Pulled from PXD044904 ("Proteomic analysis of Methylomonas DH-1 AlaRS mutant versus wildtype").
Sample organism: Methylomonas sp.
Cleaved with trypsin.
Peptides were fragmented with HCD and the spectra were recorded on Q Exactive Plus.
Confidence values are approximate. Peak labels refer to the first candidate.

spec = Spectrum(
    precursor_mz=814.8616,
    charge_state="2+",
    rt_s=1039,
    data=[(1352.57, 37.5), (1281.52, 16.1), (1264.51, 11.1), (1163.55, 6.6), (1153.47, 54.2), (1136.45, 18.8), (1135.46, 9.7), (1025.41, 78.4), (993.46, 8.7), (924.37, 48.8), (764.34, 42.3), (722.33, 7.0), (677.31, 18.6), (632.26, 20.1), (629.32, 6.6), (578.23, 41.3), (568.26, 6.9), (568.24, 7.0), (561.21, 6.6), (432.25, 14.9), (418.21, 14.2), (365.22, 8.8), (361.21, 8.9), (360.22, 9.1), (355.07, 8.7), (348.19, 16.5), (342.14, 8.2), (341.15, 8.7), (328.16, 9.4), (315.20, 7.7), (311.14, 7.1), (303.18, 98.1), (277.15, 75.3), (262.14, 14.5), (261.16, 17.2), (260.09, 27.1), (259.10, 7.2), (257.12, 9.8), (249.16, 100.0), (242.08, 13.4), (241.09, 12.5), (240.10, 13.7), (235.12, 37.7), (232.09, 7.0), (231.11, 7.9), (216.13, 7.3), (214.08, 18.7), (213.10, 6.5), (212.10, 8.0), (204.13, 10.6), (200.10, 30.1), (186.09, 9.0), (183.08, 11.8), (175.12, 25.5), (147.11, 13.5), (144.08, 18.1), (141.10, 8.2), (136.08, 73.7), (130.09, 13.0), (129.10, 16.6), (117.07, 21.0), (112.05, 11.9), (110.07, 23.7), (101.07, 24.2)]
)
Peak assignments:
  101.07 imm Q
  136.08 imm Y
  175.12 y1
  200.10 AQ internal
  249.16 a2
  257.12 QQ internal
  277.15 b2
  303.18 y3
  328.16 AQQ internal
  348.19 b3
  418.21 y4
  561.21 y5-NH3
  568.24 y10-H2O^2+
  578.23 y5
  632.26 y11-H2O^2+
  677.31 y6
  764.34 y7
  924.37 y8
  1025.41 y9
  1135.46 y10-H2O
  1136.45 y10-NH3
  1153.47 y10
  1264.51 y11-NH3
  1281.52 y11
  1352.57 y12
Sequence: YLAQQTC[+57.0215]SVC[+57.0215]DGAR (almost certain, 99%)
Mods: carbamidomethylation on C7 and carbamidomethylation on C10 | Explained intensity: 65% | Cleavages seen: 11 of 13 | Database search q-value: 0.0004 | Neutral mass: 1627.709 Da | Order taken from the database: Y1-L2, G12-A13